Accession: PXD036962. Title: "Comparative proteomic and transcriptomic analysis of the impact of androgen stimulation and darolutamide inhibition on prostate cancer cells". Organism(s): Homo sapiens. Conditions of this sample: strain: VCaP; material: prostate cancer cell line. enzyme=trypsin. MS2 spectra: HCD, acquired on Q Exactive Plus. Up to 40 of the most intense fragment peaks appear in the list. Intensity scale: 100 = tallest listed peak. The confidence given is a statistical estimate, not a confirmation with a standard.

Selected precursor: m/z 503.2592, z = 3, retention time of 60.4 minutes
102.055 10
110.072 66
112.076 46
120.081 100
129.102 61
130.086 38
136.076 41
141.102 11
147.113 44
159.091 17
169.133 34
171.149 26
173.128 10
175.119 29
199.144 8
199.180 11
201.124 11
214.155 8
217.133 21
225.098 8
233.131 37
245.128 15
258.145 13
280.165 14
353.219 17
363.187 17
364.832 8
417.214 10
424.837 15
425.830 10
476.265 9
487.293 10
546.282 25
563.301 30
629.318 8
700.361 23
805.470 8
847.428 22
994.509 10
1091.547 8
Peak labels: {"147.113": "y1 +K", "363.187": "y3 +SE", "476.265": "y4 +L", "563.301": "y5 +S", "700.361": "y6 +H", "847.428": "y7 +F", "994.509": "y8 +F", "1091.547": "y9 +P", "546.282": "y9^2", "417.214": "b3 +[Formyl]-M[Oxidation]IK", "129.102": "y1-H2O", "130.086": "y1-NH3", "258.145": "y2-H2O", "353.219": "b3-CH4SO", "173.128": "internal-SL-CO", "201.124": "internal-SL", "217.133": "internal-PF-CO", "225.098": "internal-HS", "245.128": "internal-PF", "102.055": "E immonium", "110.072": "H immonium", "120.081": "F immonium"}
Best match: [Formyl]-M[Oxidation]IKPFFHSLSEK - 85% / M[Oxidation]IK[Formyl]PFFHSLSEK - 5%
Elemental formula: C70H106N16O19S; Error: +1.1 ppm; Bonds covered: 8 of 11; Source protein: Thioredoxin (TXN, P10599); Order not shown by the fragments: M1-K3, S10-E11